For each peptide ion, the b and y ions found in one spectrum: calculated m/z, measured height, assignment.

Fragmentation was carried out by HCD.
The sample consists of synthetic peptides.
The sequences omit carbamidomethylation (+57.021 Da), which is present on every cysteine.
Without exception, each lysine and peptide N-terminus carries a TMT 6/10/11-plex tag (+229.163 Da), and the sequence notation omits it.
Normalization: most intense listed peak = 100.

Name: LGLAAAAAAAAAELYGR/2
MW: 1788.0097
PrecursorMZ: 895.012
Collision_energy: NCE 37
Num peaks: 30
175.12 34 y_1
232.14 11 y_2
343.25 72 b_1
395.20 15 y_3
400.28 92 b_2
508.29 57 y_4
513.36 100 b_3
584.40 88 b_4
637.33 7 y_5
655.43 67 b_5
708.37 11 y_6
726.47 60 b_6
779.40 17 y_7
797.51 50 b_7
850.44 24 y_8
868.55 40 b_8
921.48 26 y_9
939.58 32 b_9
992.52 38 y_10
1010.62 25 b_10
1063.55 53 y_11
1081.66 18 b_11
1134.59 61 y_12
1152.69 10 b_12
1205.63 70 y_13
1276.66 76 y_14
1281.74 16 b_13
1389.75 21 y_15
1394.82 4 b_14
1446.77 83 y_16

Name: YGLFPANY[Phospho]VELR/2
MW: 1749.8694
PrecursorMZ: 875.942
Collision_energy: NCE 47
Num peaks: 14
175.12 78 y_1
288.20 56 y_2
393.23 48 b_1
417.25 7 y_3
450.26 100 b_2
516.31 5 y_4
563.34 71 b_3
710.41 50 b_4
759.34 2 y_5
807.46 2 b_5
873.39 1 y_6
878.50 8 b_6
992.54 7 b_7
1041.48 6 y_8

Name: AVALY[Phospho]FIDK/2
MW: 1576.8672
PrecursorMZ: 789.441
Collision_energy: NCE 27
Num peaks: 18
301.21 34 b_1
376.28 100 y_1
400.28 79 b_2
471.31 37 b_3
491.30 18 y_2
584.40 16 b_4
589.81 2 y_7++
604.39 8 y_3
639.34 2 y_8++
751.46 11 y_4
827.43 13 b_5
974.49 6 b_6
994.48 13 y_5
1087.58 8 b_7
1107.57 18 y_6
1178.61 42 y_7
1202.61 44 b_8
1277.67 15 y_8

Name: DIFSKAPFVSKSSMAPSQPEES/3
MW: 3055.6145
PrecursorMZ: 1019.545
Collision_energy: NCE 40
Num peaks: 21
106.05 16 y_1
235.09 6 y_2
345.20 100 b_1
364.14 4 y_3
458.28 35 b_2
461.19 38 y_4
525.32 29 b_5++
560.84 27 b_6++
605.35 25 b_3
609.37 5 b_7++
682.90 17 b_8++
692.38 13 b_4
732.44 10 b_9++
775.95 5 b_10++
954.58 7 b_11++
1041.61 10 b_13++
1049.64 26 b_5
1107.13 7 b_14++
1120.68 18 b_6
1142.65 7 b_15++
1298.72 5 b_18++